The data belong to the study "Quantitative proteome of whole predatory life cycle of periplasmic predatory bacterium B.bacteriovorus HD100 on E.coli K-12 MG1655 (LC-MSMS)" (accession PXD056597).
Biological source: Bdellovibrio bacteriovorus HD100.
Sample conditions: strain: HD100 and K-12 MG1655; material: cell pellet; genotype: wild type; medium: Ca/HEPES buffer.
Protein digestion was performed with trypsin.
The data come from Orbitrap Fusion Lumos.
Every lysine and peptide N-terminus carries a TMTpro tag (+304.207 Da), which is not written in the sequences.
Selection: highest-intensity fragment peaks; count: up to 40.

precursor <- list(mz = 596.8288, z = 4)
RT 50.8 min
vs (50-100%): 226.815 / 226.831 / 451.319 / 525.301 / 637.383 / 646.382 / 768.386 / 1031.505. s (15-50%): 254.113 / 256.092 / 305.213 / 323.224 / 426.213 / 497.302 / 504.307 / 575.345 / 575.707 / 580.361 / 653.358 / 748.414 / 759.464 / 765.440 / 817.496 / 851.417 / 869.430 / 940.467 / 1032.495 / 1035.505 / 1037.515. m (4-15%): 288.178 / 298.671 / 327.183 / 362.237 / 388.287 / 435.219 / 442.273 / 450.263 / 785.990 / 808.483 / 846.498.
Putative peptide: QAAALSAQSSETAVQGEK
Probability: 99%
Mods: only the fixed ones; Calculated mass: 2383.2840 Da; Precursor error: +0.9 ppm; Share of listed intensity explained: 30%; Cleavages seen: 9 of 17; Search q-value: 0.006; Protein: Methyl-accepting chemotaxis protein (mcp, Q6MNZ1); Protein positions: 409-426; Protein's organism: Bdellovibrio bacteriovorus; Neutral mass: 2383.286 Da
Assignments: y1 at 451.319; y2 at 580.361; y3 at 637.383; y4 at 765.440; b2 at 504.307; b3 at 575.345; b4 at 646.382; b5 at 759.464; b6 at 846.498; y4-NH3 at 748.414; tag ion at 305.213